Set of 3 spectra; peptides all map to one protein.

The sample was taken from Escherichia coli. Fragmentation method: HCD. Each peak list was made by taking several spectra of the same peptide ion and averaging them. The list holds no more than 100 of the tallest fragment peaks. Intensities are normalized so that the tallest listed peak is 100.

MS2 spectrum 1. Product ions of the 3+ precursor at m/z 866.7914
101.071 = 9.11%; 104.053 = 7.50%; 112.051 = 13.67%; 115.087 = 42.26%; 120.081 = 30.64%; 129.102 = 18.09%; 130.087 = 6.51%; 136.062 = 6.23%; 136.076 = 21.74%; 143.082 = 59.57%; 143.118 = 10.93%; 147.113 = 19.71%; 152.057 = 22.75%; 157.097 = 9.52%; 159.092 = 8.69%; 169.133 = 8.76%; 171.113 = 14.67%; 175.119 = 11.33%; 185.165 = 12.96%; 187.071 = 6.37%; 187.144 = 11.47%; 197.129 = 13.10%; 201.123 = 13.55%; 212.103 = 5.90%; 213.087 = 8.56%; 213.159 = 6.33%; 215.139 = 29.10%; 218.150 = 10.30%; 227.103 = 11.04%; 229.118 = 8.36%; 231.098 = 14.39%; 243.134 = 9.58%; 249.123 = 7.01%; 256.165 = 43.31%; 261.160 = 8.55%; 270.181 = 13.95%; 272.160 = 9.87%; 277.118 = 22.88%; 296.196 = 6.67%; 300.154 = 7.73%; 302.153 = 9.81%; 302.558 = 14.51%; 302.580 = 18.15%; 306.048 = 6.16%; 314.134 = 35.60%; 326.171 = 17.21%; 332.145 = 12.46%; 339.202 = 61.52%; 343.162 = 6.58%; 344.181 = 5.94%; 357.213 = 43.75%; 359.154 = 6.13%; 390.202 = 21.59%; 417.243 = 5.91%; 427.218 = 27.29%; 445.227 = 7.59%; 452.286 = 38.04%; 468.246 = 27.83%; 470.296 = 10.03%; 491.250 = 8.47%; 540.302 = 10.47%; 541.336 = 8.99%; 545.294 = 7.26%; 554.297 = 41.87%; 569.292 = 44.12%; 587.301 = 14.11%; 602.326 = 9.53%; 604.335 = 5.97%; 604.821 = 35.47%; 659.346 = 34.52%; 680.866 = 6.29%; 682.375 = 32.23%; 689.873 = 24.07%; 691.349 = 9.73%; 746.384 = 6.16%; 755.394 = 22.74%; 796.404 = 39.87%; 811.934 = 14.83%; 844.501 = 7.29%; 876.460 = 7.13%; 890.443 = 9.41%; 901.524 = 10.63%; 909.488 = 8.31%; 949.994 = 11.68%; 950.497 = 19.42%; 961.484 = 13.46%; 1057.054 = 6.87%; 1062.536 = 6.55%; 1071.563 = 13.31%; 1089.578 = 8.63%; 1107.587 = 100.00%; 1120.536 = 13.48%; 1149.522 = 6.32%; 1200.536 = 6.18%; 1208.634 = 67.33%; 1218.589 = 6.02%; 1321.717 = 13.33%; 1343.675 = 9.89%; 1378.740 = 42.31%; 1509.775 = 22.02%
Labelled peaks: 101.071 imm(Q), 104.053 imm(M), 115.087 a1, 120.081 imm(F), 129.102 y1-H2O, 130.087 y1-NH3, 143.082 b1, 143.118 GI-CO internal, 147.113 y1, 171.113 GI internal, 187.144 LT-CO internal, 197.129 LT-H2O internal, 201.123 y2-NH3, 213.087 TE-H2O internal, 215.139 LT internal, 218.150 y2, 231.098 TE internal, 243.134 EL internal, 249.123 FE-CO internal, 256.165 b2, 261.160 IF internal, 272.160 GIT internal, 277.118 FE internal, 300.154 TPT internal, 302.153 LMG internal, 314.134 TET-H2O internal, 326.171 LTE-H2O internal, 332.145 TET internal, 339.202 b3-H2O, 344.181 LTE internal, 357.213 b3, 390.202 IFE internal, 417.243 y4, 445.227 LTET internal, 468.246 b4-H2O, 491.250 ETIF internal, 554.297 y11²⁺, 569.292 b5-H2O, 587.301 b5, 602.326 y6, 604.821 y12²⁺, 659.346 y7, 680.866 y14-H2O²⁺, 682.375 b6-H2O, 689.873 y14²⁺, 746.384 y15-H2O²⁺, 755.394 y15²⁺, 796.404 y8, 811.934 y16²⁺, 876.460 y17²⁺, 909.488 y9, 949.994 y18²⁺, 950.497 y18²⁺ iso1, 1057.054 y20²⁺, 1071.563 b9-H2O, 1089.578 b9, 1107.587 y11, 1208.634 y12, 1321.717 y13, 1378.740 y14, 1509.775 y15
Proposed sequence: (carb)-VLTETIFELMGITPTLHGGQAQAK
How sure: confident, 99%

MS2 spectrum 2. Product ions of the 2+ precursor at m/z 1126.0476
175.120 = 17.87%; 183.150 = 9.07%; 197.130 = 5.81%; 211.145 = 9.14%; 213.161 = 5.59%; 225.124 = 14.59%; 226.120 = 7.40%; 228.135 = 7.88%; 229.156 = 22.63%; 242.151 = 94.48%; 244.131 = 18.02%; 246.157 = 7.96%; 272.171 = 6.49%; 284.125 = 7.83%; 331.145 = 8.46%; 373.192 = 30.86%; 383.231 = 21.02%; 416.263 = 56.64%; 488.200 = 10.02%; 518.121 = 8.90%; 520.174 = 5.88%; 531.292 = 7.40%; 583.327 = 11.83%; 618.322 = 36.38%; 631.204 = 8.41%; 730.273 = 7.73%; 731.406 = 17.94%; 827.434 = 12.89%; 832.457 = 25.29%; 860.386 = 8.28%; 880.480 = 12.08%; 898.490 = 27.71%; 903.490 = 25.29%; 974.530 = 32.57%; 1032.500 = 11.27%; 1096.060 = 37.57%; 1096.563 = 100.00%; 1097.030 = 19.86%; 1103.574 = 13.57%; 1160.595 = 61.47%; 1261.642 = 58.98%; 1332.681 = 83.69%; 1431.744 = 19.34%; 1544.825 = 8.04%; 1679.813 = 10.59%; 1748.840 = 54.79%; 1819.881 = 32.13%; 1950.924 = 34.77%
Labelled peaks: 175.120 y1, 213.161 LV internal, 225.124 b2-NH3, 226.120 AAT-H2O internal, 242.151 b2, 244.131 AAT internal, 246.157 y2, 331.145 QMA internal, 373.192 b3, 416.263 y4, 531.292 y5, 618.322 y6, 731.406 y7, 832.457 y8, 903.490 y9, 974.530 y10, 1103.574 y11, 1160.595 y12, 1261.642 y13, 1332.681 y14, 1431.744 y15, 1544.825 y16
Proposed sequence: IQMAC(cam)CLVATGEAATISDGLAR
How sure: confident, 99%

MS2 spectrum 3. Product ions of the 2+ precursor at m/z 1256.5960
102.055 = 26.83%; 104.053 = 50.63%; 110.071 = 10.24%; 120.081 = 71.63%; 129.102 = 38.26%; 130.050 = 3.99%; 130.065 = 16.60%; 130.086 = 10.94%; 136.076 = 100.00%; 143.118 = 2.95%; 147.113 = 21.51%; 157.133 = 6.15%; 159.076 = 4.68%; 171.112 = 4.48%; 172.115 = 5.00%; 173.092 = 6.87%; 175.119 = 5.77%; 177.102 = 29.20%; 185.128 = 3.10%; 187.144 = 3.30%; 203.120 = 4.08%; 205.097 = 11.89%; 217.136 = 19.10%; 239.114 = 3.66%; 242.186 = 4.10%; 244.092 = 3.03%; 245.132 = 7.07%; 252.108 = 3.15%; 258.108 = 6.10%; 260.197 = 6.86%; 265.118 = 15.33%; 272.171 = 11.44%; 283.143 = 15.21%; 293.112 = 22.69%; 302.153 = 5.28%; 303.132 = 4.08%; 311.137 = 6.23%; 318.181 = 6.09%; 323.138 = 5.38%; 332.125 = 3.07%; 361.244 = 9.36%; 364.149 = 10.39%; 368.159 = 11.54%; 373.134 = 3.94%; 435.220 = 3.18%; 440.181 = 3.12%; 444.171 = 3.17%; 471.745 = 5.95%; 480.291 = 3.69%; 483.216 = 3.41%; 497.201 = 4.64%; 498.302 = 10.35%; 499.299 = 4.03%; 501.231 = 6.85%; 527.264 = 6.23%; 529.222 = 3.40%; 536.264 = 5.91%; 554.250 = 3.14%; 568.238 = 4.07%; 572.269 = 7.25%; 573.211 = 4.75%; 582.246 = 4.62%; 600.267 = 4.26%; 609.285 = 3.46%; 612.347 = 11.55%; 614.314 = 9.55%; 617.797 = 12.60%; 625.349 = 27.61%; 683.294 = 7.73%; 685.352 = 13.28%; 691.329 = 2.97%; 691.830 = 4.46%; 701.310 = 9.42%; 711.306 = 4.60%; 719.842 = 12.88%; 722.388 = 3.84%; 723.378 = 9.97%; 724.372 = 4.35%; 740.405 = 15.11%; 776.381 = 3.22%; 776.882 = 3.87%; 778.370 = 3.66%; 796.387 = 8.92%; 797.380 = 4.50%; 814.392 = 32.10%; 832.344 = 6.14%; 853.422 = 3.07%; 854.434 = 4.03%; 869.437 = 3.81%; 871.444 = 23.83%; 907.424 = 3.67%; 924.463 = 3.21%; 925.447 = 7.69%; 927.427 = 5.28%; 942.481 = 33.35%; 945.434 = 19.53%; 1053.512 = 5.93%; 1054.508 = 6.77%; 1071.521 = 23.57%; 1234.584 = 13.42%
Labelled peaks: 102.055 imm(E), 104.053 imm(M), 110.071 imm(H), 120.081 imm(F), 129.102 y1-H2O, 130.086 y1-NH3, 136.076 imm(Y), 143.118 LG-CO internal, 147.113 y1, 171.112 LG internal, 177.102 GF-CO internal, 205.097 GF internal, 239.114 HT internal, 242.186 b2, 244.092 GEG internal, 252.108 NH internal, 258.108 GEA internal, 260.197 y2, 265.118 YE-CO internal, 283.143 FY-CO internal, 293.112 YE internal, 311.137 FY internal, 318.181 LGF internal, 332.125 EAM internal, 361.244 y3, 364.149 YEA internal, 368.159 GFY internal, 373.134 GEGE internal, 440.181 FYE internal, 480.291 y4-H2O, 497.201 GFYE internal, 498.302 y4, 499.299 y4 iso1, 612.347 y5, 614.314 b6, 685.352 b7, 691.329 y11²⁺, 691.830 y11²⁺ iso1, 719.842 y12²⁺, 722.388 y6-H2O, 723.378 y6-NH3, 724.372 y6-NH3 iso1, 740.405 y6, 776.381 y13²⁺, 776.882 y13²⁺ iso1, 796.387 b8-H2O, 797.380 b8-H2O iso1, 814.392 b8, 871.444 y7, 924.463 y8-H2O, 925.447 y8-NH3, 942.481 y8, 1053.512 y9-H2O, 1054.508 y9-NH3, 1071.521 y9, 1234.584 y10
Proposed sequence: IKGEGEAEM(ox)LGFYEAMQNHTIK
How sure: confident, 99%

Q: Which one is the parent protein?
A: Uncharacterized protein YbiB (ybiB, P30177).

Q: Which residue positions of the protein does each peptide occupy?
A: IKGEGEAEMLGFYEAMQNHTIK (51-72), VLTETIFELMGITPTLHGGQAQAK (124-147), IQMACCLVATGEAATISDGLAR (294-315).

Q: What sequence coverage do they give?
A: The covered part amounts to 68 of 320 residues (21%).